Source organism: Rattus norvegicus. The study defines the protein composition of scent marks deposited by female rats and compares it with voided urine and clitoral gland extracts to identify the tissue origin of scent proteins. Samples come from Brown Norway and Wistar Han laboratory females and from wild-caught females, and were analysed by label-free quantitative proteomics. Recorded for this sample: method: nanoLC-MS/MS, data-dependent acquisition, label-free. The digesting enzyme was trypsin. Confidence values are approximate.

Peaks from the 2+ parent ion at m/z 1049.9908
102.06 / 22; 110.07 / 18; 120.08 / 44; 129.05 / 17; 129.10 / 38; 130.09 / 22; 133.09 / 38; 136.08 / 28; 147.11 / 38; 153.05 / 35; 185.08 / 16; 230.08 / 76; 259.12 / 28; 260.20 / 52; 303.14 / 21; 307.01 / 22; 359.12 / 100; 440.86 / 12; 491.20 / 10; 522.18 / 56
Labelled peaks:
  147.11 y1
  260.20 y2
  230.08 b2
  359.12 b3
  522.18 b4
  129.10 y1-H2O
  130.09 y1-NH3
  102.06 immonium E
  110.07 immonium H
  120.08 immonium F
  136.08 immonium Y
Peptide call: (+57.02)-DGEYFVEHDGGNTFTILK, 35%
Neutral mass: 2097.967 Da